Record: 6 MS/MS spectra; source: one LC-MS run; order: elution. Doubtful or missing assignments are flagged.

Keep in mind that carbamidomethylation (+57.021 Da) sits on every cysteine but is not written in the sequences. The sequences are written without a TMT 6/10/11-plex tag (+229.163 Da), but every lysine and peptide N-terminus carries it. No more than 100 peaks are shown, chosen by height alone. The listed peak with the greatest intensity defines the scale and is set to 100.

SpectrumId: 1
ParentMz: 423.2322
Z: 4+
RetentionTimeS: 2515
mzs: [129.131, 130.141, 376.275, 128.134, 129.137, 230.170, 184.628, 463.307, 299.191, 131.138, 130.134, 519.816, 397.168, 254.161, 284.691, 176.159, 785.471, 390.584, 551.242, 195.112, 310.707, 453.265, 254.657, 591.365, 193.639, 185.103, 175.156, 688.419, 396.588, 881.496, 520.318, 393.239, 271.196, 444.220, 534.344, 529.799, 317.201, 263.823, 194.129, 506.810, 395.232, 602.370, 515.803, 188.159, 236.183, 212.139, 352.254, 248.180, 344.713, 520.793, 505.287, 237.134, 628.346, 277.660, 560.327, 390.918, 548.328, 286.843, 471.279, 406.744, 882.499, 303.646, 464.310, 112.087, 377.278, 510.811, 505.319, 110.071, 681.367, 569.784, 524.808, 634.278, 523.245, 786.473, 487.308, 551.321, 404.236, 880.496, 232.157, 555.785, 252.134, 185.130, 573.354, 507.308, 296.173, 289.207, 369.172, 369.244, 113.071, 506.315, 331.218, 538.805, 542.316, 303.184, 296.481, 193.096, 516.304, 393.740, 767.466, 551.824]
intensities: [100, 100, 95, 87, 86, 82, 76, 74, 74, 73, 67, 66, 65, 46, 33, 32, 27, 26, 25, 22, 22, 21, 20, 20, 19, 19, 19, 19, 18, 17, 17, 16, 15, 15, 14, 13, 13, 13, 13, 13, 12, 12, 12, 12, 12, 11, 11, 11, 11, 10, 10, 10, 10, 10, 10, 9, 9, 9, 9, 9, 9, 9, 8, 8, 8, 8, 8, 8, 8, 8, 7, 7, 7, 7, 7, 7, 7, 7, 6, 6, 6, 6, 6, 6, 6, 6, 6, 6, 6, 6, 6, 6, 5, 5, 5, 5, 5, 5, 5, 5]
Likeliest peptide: S[+79.9663]PGTPRPPGASK (almost certain, 99%)
Modifications: phosphorylation on S1 | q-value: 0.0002 | From protein: Coiled-coil domain-containing protein 9 (CCDC9, Q9Y3X0) | Neutral mass: 1688.900 Da
Ion assignments:
R-NH3 immonium: 112.09
reporter ion: 128.13
reporter ion: 129.13
reporter ion: 129.14
reporter ion: 130.13
reporter ion: 130.14
reporter ion: 131.14
tag ion: 230.17
y(2)^2: 232.16
int PPG: 252.13
y(5)^2: 344.71
a(1): 369.17
y(1): 376.28
y(1) 13C: 377.28
y(6)^2: 393.24
y(6)^2 13C: 393.74
b(1): 397.17
b(6)-H3PO4^2: 404.24
b(6)-H2O^2: 444.22
b(3)-H3PO4: 453.27
y(2): 463.31
y(2) 13C: 464.31
int PRPPG: 505.29
y(8)-H2O^2: 510.81
y(8)^2: 519.82
y(8)^2 13C: 520.32
a(3): 523.25
b(9)-H3PO4^2: 529.80
y(3): 534.34
b(3): 551.24
b(9)-H2O^2: 569.78
y(4)-H2O: 573.35
y(4): 591.37
b(4)-H2O: 634.28
y(5): 688.42
y(6)-H2O: 767.47
y(6): 785.47
y(6) 13C: 786.47

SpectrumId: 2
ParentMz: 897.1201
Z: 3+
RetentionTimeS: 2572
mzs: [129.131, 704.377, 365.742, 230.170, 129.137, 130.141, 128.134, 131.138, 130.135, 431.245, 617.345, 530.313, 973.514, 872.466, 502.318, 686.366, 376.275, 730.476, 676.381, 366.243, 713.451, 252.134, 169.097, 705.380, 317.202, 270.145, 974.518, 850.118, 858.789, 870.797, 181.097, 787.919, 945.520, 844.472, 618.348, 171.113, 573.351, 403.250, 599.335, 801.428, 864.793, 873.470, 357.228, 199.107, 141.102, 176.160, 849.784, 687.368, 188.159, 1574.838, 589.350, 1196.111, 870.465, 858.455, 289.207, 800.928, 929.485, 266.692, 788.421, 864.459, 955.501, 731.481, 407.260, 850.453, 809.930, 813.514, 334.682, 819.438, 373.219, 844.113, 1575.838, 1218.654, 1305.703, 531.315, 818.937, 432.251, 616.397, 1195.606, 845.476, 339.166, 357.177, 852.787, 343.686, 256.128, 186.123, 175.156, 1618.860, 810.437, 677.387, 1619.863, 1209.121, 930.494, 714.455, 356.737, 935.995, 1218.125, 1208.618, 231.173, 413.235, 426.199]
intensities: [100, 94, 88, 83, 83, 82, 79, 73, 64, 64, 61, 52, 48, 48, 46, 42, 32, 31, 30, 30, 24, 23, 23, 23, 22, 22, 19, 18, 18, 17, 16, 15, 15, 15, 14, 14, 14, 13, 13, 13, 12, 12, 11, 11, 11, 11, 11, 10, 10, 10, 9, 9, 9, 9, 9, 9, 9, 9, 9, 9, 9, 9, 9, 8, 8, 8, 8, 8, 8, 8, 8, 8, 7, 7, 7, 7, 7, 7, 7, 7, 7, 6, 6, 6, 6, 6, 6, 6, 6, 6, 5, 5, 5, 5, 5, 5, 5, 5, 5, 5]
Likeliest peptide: SNVSSPATPTASSSSSTT[+79.9663]PTRK (more likely than not, 75%); or SNVSSPATPT[+79.9663]ASSSSSTTPTRK (less likely, 15%); or another sequence or form (less likely, 10%)
The peaks do not settle the modification site.
From protein: TP53-binding protein 1 (TP53BP1, Q12888) | Neutral mass: 2688.338 Da
Ion assignments (first sequence):
reporter ion: 128.13
reporter ion: 129.13
reporter ion: 129.14
reporter ion: 130.14
reporter ion: 130.14
reporter ion: 131.14
int PA-CO: 141.10
int PA: 169.10
int TP-CO: 171.11
int TP-H2O: 181.10
int TP: 199.11
tag ion: 230.17
tag ion 13C: 231.17
int PAT-H2O: 252.13
int SPA: 256.13
y(2)^2: 266.69
int PAT: 270.15
a(1): 289.21
b(1): 317.20
y(4)-H2O^2: 356.74
int SPAT: 357.18
y(4)-NH3^2: 357.23
y(4)^2: 365.74
y(4)^2 13C: 366.24
y(1): 376.28
a(2): 403.25
y(5)-H3PO4^2: 407.26
b(2)-H2O: 413.24
b(2): 431.25
b(2) 13C: 432.25
a(3): 502.32
b(3): 530.31
b(3) 13C: 531.32
a(4): 589.35
b(4)-H2O: 599.34
y(3)-NH3: 616.40
b(4): 617.35
b(4) 13C: 618.35
a(5): 676.38
a(5) 13C: 677.39
b(5)-H2O: 686.37
b(5)-H2O 13C: 687.37
b(5): 704.38
b(5) 13C: 705.38
y(4)-NH3: 713.45
y(4)-NH3 13C: 714.46
y(4): 730.48
y(4) 13C: 731.48
b(6): 801.43
y(14)-H3PO4^2: 809.93
y(14)-H3PO4^2 13C: 810.44
y(5)-H3PO4: 813.51
a(7): 844.47
a(7) 13C: 845.48
prec-H3PO4^3: 864.46
prec-H3PO4^3 13C: 864.79
b(7): 872.47
b(7) 13C: 873.47
a(8): 945.52
b(8)-H2O: 955.50
b(8): 973.51
b(8) 13C: 974.52
y(14)-H3PO4: 1618.86
y(14)-H3PO4 13C: 1619.86

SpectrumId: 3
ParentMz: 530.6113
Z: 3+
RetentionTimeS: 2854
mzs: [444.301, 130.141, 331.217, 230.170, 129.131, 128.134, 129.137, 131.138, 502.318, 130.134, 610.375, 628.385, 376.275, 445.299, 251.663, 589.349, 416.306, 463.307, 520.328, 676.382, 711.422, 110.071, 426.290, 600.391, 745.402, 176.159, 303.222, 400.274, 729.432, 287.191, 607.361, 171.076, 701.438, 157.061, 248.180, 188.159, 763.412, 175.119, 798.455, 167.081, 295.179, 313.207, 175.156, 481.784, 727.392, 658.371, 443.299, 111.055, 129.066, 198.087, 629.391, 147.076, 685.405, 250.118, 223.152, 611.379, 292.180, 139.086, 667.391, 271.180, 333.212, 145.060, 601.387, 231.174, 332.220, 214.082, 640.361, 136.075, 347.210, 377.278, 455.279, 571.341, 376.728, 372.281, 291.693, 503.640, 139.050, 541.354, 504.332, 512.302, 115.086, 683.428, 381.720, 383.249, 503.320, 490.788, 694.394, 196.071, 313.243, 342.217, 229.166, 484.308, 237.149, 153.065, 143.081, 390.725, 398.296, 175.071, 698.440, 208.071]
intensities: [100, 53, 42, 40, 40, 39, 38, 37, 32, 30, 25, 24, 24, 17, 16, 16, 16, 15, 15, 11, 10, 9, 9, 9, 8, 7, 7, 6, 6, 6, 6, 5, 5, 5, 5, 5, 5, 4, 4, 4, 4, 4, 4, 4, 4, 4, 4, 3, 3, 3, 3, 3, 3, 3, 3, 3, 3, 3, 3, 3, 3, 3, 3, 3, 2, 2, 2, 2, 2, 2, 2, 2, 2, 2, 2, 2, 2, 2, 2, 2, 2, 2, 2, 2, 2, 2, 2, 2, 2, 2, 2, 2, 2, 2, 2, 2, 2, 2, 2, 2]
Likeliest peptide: TLPSTS[+79.9663]SSGSK (about even, 60%); or TLPSTSS[+79.9663]SGSK (less likely, 15%); or TLPSTSSSGS[+79.9663]K (less likely, 15%); or TLPSTSSS[+79.9663]GSK (less likely, 10%)
The peaks do not settle the modification site.
From protein: Nuclear factor 1 C-type (NFIC, P08651) | Neutral mass: 1588.812 Da
Ion assignments (first sequence):
reporter ion: 128.13
reporter ion: 129.13
reporter ion: 129.14
reporter ion: 130.13
reporter ion: 130.14
reporter ion: 131.14
int SG: 145.06
int SS-CO: 147.08
int SS-H2O: 157.06
int SS: 175.07
y(2)-H2O^2: 223.15
tag ion: 230.17
tag ion 13C: 231.17
y(3)-H2O^2: 251.66
y(4)-H2O^2: 295.18
a(1): 303.22
b(1): 331.22
b(1) 13C: 332.22
y(1): 376.28
y(1) 13C: 377.28
a(2): 416.31
b(2)-H2O: 426.29
b(2): 444.30
y(2)-H2O: 445.30
y(2): 463.31
y(3)-H2O: 502.32
y(3)-H2O 13C: 503.32
y(3): 520.33
b(3): 541.35
y(4)-H2O: 589.35
a(4): 600.39
y(4): 607.36
b(4)-H2O: 610.38
b(4)-H2O 13C: 611.38
b(4): 628.39
b(4) 13C: 629.39
y(5)-H2O: 676.38
y(5): 694.39
a(5): 701.44
b(5)-H2O: 711.42
b(5): 729.43
y(6)-H3PO4: 763.41
b(6)-H3PO4: 798.46

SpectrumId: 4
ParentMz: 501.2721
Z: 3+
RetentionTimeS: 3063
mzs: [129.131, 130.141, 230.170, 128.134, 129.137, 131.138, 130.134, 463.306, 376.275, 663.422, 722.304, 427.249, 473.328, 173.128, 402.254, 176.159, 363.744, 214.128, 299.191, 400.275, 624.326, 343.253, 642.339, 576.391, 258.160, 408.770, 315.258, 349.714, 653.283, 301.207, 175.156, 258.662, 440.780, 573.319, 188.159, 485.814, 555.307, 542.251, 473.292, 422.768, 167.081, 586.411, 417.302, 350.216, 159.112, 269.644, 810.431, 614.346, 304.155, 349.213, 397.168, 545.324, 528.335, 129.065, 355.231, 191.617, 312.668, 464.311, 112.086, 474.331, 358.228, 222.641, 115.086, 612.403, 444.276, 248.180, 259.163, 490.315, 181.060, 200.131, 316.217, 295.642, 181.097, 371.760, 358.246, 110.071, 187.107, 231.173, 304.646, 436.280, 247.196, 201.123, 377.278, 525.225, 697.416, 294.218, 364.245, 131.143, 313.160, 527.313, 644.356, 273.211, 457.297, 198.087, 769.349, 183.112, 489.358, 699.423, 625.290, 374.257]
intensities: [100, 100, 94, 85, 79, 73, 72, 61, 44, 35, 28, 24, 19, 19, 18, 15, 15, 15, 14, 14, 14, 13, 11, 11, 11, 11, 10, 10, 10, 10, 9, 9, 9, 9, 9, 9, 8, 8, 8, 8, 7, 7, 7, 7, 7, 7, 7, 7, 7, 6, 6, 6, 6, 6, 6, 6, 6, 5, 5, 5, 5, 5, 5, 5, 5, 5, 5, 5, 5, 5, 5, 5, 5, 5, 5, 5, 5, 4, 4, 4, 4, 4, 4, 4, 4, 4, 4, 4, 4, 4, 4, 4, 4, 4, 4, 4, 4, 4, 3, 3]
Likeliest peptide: S[+79.9663]QQSVSLSK (almost certain, 99%)
Modifications: phosphorylation on S1 | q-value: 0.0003 | From protein: A-kinase anchor protein 13 (AKAP13, Q12802) | Neutral mass: 1500.794 Da
Ion assignments:
reporter ion: 128.13
reporter ion: 129.13
reporter ion: 129.14
reporter ion: 130.13
reporter ion: 130.14
reporter ion: 131.14
reporter ion: 131.14
tag ion: 230.17
tag ion 13C: 231.17
y(1): 376.28
y(1) 13C: 377.28
b(1): 397.17
b(2)-H3PO4: 427.25
y(2): 463.31
y(2) 13C: 464.31
b(2): 525.23
b(3)-H3PO4: 555.31
y(3): 576.39
a(3): 625.29
b(4)-H3PO4: 642.34
b(3): 653.28
y(4): 663.42
b(4)-H2O: 722.30

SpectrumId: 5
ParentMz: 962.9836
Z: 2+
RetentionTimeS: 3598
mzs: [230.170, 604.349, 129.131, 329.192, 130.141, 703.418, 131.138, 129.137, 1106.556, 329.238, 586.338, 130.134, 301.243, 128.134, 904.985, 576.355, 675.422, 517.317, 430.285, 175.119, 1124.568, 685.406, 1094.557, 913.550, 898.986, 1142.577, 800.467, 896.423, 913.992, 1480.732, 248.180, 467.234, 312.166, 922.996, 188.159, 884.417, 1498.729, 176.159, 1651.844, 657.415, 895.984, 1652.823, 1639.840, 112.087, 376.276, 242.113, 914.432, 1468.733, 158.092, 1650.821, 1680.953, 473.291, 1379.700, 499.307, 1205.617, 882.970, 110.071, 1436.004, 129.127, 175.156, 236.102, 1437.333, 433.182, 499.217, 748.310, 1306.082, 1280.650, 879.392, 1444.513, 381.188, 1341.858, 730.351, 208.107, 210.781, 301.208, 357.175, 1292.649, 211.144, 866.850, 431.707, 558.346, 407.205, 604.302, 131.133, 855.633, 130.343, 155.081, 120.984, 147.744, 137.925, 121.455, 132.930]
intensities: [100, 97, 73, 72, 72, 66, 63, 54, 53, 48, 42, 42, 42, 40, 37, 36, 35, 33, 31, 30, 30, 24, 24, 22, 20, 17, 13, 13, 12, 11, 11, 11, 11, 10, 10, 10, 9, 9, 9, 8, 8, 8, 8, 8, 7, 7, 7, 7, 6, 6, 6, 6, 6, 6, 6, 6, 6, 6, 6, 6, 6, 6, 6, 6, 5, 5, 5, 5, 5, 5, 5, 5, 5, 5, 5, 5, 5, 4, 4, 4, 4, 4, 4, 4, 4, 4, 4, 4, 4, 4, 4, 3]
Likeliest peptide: VTSSVPLPSGS[+79.9663]TSSPGR (about even, 55%); or VTSSVPLPS[+79.9663]GSTSSPGR (less likely, 25%); or VTSSVPLPSGSTSS[+79.9663]PGR (less likely, 15%)
The peaks do not settle the modification site.
From protein: Sorting nexin-17 (SNX17, Q15036) | Neutral mass: 1923.953 Da
Ion assignments (first sequence):
R-NH3 immonium: 112.09
reporter ion: 128.13
reporter ion: 129.13
reporter ion: 129.13
reporter ion: 129.14
reporter ion: 130.13
reporter ion: 130.14
reporter ion: 131.13
reporter ion: 131.14
int PG: 155.08
y(1)-NH3: 158.09
y(1): 175.12
int PL: 211.14
tag ion: 230.17
int PSG: 242.11
a(1): 301.24
y(3)-NH3: 312.17
y(3): 329.19
b(1): 329.24
b(2): 430.29
b(3)-H2O: 499.31
b(3): 517.32
a(4): 576.36
b(4)-H2O: 586.34
y(6): 604.30
b(4): 604.35
a(5): 675.42
b(5)-H2O: 685.41
b(5): 703.42
y(8)-H3PO4: 730.35
b(6): 800.47
b(7): 913.55
prec-H3PO4^2: 913.99
y(10)-H3PO4: 914.43
y(12)-H3PO4: 1124.57

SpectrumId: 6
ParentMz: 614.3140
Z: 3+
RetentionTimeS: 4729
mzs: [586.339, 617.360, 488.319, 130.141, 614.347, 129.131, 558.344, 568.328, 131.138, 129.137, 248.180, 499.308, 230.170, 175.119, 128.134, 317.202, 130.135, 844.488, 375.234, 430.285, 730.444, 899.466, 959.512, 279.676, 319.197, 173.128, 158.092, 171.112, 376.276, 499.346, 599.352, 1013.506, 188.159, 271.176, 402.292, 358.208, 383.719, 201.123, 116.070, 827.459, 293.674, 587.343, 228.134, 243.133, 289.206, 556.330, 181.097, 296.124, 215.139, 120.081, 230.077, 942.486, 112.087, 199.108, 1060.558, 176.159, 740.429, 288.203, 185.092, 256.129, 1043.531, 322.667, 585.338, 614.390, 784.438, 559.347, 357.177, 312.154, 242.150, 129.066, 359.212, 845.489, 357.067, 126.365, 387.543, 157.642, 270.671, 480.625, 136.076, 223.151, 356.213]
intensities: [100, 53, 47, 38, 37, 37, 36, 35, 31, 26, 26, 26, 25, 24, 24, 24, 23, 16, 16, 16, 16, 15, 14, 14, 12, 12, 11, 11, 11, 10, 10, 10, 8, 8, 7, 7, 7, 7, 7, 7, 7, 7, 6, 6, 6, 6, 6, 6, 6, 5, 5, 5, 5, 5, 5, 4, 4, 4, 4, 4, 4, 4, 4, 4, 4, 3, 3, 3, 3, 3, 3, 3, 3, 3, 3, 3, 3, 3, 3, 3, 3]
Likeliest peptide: SLS[+79.9663]SPTDNLELSLR (more likely than not, 65%); or SLSS[+79.9663]PTDNLELSLR (less likely, 30%)
The peaks do not settle the modification site.
From protein: ARF GTPase-activating protein GIT1 (GIT1, Q9Y2X7) | Neutral mass: 1839.920 Da
Ion assignments (first sequence):
R-NH3 immonium: 112.09
reporter ion: 128.13
reporter ion: 129.13
reporter ion: 129.14
reporter ion: 130.14
reporter ion: 130.14
reporter ion: 131.14
y(1)-NH3: 158.09
int PT-CO: 171.11
int LS-CO: 173.13
y(1): 175.12
int PT-H2O: 181.10
int SP: 185.09
int PT: 199.11
int LS: 201.12
int LE-CO: 215.14
int NL: 228.13
int DN: 230.08
tag ion: 230.17
int LE: 243.13
y(2)-NH3: 271.18
y(2): 288.20
a(1): 289.21
b(1): 317.20
int NLE: 357.18
y(3)-NH3: 358.21
y(3)-NH3 13C: 359.21
y(3): 375.23
a(2): 402.29
b(2): 430.29
y(4): 488.32
b(3)-H3PO4: 499.31
b(4)-H3PO4: 586.34
b(4)-H3PO4 13C: 587.34
y(5)-H2O: 599.35
y(5): 617.36
y(6): 730.44
b(6)-H3PO4: 784.44
y(7)-NH3: 827.46
y(7): 844.49
y(7) 13C: 845.49
b(7)-H3PO4: 899.47
y(8)-NH3: 942.49
y(8): 959.51
b(8)-H3PO4: 1013.51
y(9)-NH3: 1043.53
y(9): 1060.56

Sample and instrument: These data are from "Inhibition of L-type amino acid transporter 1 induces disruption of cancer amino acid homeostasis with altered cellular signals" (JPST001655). Material from Homo sapiens was analysed. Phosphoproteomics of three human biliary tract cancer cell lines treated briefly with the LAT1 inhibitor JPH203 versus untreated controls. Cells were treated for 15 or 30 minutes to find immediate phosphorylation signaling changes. Proteolysis: trypsin. Data were collected on Q Exactive.